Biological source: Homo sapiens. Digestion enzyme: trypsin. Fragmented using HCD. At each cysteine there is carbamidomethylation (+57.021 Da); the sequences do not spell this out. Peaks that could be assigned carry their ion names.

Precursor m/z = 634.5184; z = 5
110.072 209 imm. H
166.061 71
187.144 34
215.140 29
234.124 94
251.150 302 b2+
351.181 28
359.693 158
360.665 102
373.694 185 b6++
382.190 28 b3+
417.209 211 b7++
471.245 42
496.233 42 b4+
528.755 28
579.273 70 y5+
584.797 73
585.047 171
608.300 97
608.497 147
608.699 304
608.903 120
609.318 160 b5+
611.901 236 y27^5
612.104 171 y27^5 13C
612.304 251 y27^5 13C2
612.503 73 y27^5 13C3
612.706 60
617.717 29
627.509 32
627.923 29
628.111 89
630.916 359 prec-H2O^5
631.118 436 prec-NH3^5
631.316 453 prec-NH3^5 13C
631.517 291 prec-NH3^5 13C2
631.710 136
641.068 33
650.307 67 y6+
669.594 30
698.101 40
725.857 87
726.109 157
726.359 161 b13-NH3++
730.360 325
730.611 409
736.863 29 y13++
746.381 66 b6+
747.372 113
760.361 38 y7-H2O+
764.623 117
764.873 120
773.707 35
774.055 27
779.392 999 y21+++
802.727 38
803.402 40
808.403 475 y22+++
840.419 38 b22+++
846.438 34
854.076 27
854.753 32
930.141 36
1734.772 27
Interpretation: LHMNLHSPGVRPEVENRPPETQASETSR
How sure: high
Modifications: none
Monoisotopic mass: 3167.5530 Da
Precursor mass error: +0.8 ppm
Explained intensity: 60%
Bond coverage: 10 of 27
From protein: Calcium/calmodulin-dependent protein kinase type 1G (CAMK1G, Q96NX5)
Protein positions: 320-347